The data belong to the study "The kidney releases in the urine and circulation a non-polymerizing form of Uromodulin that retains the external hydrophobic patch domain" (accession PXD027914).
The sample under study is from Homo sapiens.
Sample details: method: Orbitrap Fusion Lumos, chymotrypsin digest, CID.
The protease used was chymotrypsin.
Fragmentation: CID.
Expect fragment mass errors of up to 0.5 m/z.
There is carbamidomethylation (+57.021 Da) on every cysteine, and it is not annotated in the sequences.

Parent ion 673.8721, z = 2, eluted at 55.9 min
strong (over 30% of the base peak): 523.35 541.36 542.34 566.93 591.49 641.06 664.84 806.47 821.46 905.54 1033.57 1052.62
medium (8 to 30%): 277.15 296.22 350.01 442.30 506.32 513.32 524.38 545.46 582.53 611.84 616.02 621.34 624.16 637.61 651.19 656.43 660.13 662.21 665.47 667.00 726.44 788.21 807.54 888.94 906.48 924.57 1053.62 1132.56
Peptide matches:
1. LTVQVKGPTQEF (0.99)
Bond coverage: 8 of 11; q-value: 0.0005; Protein's organism: Homo sapiens
Assigned peaks: y5 at 621.34 | y7 at 806.47 | y8 at 905.54 | y9 at 1033.57 | y10 at 1132.56 | y10++ at 566.93 | b4 at 442.30 | b5 at 541.36 | b7 at 726.44 | b9 at 924.57 | b10 at 1052.62 | b11++ at 591.49 | y2-H2O at 277.15 | y4-H2O at 506.32 | b3-H2O at 296.22 | b5-H2O at 523.35 | a5 at 513.32 | precursor-H2O++ at 664.84 | b5 isotope at 542.34 | y7 isotope at 807.54 | y8 isotope at 906.48 | b10 isotope at 1053.62